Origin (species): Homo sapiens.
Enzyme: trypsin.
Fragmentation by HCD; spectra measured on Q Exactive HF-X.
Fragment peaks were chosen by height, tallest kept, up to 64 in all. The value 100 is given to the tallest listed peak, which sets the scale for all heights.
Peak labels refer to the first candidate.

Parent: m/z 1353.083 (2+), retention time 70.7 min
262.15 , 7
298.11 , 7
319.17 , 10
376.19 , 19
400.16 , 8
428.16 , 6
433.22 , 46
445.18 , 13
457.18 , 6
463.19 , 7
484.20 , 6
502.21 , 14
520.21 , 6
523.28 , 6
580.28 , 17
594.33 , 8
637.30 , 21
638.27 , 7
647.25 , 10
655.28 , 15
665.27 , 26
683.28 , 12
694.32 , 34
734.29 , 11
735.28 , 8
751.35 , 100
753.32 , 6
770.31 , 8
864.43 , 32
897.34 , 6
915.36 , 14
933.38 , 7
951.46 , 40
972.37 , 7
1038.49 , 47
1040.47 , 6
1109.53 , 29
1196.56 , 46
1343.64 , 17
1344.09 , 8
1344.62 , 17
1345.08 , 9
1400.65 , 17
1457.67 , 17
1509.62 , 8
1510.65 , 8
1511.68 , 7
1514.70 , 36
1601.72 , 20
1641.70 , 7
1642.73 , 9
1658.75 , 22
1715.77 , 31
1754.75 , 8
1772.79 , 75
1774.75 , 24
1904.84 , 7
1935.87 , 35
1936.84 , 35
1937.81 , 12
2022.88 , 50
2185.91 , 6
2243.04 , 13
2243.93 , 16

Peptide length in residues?
Number of residues: 32.

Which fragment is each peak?
262.15 = y2; 298.11 = b5-H2O; 319.17 = y3; 376.19 = y4; 433.22 = y5; 445.18 = b6-H2O; 463.19 = b6; 502.21 = b7-H2O; 520.21 = b7; 580.28 = y6; 637.30 = y7; 655.28 = a8; 665.27 = b8-H2O; 683.28 = b8; 694.32 = y8; 751.35 = y9; 770.31 = b9; 864.43 = y10; 915.36 = b10-H2O; 933.38 = b10; 951.46 = y11; 972.37 = b11-H2O; 1038.49 = y12; 1109.53 = y13; 1196.56 = y14; 1343.64 = y15; 1400.65 = y16; 1457.67 = y17; 1514.70 = y18; 1601.72 = y19; 1641.70 = y20-NH3; 1658.75 = y20; 1715.77 = y21; 1772.79 = y22; 1935.87 = y23; 2022.88 = y24

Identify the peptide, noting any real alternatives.
1. GGGGSFGYSYGGGSGGGFSASSLGGGFGGGSR (0.99)

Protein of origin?
Keratin, type I cytoskeletal 9 (KRT9, P35527), residues 64 to 95.

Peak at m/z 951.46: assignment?
For m/z 951.46, the assignment is y11: the last 11 residues (SLGGGFGGGSR), charge 1+.

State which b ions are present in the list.
b6, b7, b8, b9 and b10.

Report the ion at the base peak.
Peak m/z 751.35 -> y9: the last 9 residues (GGGFGGGSR), charge 1+.